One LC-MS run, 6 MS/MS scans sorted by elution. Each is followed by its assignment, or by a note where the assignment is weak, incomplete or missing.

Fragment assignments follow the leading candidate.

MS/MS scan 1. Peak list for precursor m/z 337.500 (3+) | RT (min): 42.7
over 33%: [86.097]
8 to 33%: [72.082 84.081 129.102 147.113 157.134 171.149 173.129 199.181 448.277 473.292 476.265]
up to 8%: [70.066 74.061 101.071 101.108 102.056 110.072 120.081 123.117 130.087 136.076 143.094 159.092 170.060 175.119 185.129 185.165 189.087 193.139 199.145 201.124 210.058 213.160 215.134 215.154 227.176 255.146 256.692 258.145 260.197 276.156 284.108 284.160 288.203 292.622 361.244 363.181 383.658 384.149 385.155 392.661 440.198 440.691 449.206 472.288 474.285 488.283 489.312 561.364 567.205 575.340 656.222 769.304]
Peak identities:
  147.113 y1
  74.061 y1++
  292.622 y5++
  392.661 y7++
  449.206 y8++
  227.176 b2
  129.102 y1-H2O
  130.087 y1-NH3
  567.205 y5-NH3
  284.108 y5-NH3++
  383.658 y7-H2O++
  384.149 y7-NH3++
  440.198 y8-H2O++
  440.691 y8-NH3++
  199.181 a2
  157.134 IA-CO internal
  185.129 IA internal
  72.082 immonium V
  84.081 immonium K-NH3
  86.097 immonium L/I
  101.071 immonium Q
  101.108 immonium K
  102.056 immonium E
First choice: LIAEDVQGK + a calcium ion in place of two protons (+37.947 Da) (site open)
Confidence: uncertain, 45%

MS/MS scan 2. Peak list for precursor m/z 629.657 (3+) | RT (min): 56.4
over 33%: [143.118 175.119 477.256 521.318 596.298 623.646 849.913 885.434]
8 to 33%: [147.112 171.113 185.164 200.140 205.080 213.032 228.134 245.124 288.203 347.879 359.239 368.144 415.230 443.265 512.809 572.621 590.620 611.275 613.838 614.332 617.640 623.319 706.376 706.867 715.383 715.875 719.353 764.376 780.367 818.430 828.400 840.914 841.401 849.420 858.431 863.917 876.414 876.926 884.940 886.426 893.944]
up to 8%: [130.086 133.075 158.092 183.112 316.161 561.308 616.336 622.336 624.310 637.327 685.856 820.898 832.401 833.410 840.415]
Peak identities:
  175.119 y1
  359.239 y3
  616.336 y5
  443.265 y7++
  521.318 y8++
  622.336 y10++
  715.383 y12++
  858.431 y15++
  572.621 y15+++
  893.944 y16++
  596.298 y16+++
  171.113 b2
  228.134 b3
  764.376 b14++
  820.898 b15++
  158.092 y1-NH3
  512.809 y8-NH3++
  613.838 y10-NH3++
  706.376 y12-H2O++
  706.867 y12-NH3++
  849.420 y15-H2O++
  849.913 y15-NH3++
  884.940 y16-H2O++
  885.434 y16-NH3++
  143.118 a2
  200.140 a3
  623.319 p-H2O+++
  623.646 p-NH3+++
First choice: VAGNDGESDRLRQELAR at M+1
Confidence: secure, 99%
Formula: C75H128N28O29
Matched intensity: 59%

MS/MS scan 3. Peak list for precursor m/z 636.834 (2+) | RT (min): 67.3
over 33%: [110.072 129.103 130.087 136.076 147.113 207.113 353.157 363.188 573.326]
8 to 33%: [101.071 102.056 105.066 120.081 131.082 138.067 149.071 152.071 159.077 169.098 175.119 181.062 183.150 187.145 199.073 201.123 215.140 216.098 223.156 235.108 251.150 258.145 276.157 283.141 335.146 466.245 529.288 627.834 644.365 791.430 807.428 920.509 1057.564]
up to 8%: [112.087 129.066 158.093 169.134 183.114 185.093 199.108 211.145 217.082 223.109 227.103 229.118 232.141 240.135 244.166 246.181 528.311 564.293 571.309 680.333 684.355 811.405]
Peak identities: no ion series assigned
First choice: none found

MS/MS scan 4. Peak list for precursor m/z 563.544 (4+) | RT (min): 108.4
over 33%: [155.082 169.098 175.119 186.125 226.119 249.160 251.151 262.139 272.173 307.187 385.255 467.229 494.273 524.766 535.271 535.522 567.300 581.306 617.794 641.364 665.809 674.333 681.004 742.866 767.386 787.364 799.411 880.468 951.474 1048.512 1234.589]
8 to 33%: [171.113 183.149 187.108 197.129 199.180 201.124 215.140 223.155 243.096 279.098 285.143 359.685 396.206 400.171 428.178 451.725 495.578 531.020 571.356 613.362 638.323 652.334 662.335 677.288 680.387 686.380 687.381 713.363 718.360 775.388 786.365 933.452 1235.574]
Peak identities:
  175.119 y1
  494.273 y4
  581.306 y5
  718.360 y6
  359.685 y6++
  775.388 y7
  933.452 y9
  467.229 y9++
  1234.589 y11
  617.794 y11++
  674.333 y12++
  742.866 y13++
  495.578 y13+++
  799.411 y14++
  638.323 y17+++
  681.004 y19+++
  713.363 y20+++
  535.271 y20++++
  767.386 b15++
  183.149 a2
  226.119 PGA internal
  428.178 PGASD internal
  535.522 y20++++ iso1
First choice: LPGASDIIHIK[Carboxymethyl]DSAGHSFATR
Confidence: favoured, 75%

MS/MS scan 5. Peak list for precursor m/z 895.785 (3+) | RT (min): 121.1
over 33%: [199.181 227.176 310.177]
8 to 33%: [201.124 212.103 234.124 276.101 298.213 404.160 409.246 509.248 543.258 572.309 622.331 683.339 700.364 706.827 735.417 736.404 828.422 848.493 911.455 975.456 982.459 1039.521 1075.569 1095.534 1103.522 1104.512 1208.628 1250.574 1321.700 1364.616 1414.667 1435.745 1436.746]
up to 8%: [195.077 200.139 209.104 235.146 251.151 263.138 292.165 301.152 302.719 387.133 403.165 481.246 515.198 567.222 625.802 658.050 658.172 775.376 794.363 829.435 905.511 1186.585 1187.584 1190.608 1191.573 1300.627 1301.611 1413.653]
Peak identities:
  310.177 y2
  409.246 y3
  572.309 y4
  700.364 y5
  828.422 y6
  975.456 y7
  1103.522 y8
  1250.574 y9
  625.802 y9++
  1364.616 y10
  227.176 b2
  298.213 b3
  735.417 b7
  848.493 b8
  905.511 b9
  1208.628 b12
  1321.700 b13
  1435.745 b14
  292.165 y2-H2O
  683.339 y5-NH3
  911.455 y7-CH4SO
  1039.521 y8-CH4SO
  1186.585 y9-CH4SO
  1300.627 y10-CH4SO
  1075.569 b11-H2O
  1190.608 b12-H2O
  199.181 a2
  209.104 AH internal
  235.146 YV-CO internal
  251.151 HL internal
  263.138 YV internal
  276.101 QM[Oxidation] internal
  301.152 ATQ internal
  404.160 QM[Oxidation]Q internal
  567.222 M[Oxidation]QQY internal
  1187.584 y9-CH4SO iso1
  1436.746 b14 iso1
First choice: LLATQAHLGSTN[Deamidated]LNFQM[Oxidation]QQYVYK
Confidence: probable, 95%
Formula: C120H185N31O37S
Matched intensity: 73%

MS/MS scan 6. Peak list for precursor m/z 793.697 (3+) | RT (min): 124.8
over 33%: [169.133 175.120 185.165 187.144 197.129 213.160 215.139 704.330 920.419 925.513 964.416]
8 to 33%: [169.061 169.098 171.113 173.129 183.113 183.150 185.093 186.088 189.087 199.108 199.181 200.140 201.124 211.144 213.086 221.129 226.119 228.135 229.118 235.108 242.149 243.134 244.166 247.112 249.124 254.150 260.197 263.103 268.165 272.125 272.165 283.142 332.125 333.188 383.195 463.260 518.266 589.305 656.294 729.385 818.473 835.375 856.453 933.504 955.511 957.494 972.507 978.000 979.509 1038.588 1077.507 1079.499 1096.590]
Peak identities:
  175.120 y1
  333.188 y3
  518.266 y5
  589.305 y6
  704.330 y7
  835.375 y8
  964.416 y9
  1077.507 y10
  215.139 b2
  197.129 b2-H2O
  268.165 b3-H2O
  187.144 a2
  242.149 IAG internal
First choice: TIAGEDLDEEEVLEMDAGQSAR at M+1
Confidence: probable, 90%
Formula: C96H156N26O42S
Matched intensity: 27%

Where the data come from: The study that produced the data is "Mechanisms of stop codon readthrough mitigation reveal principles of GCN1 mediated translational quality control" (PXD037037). The study's record names Caenorhabditis elegans and Homo sapiens. The peptides result from digestion with trypsin. The instrument was Q Exactive HF, and the fragmentation method was HCD.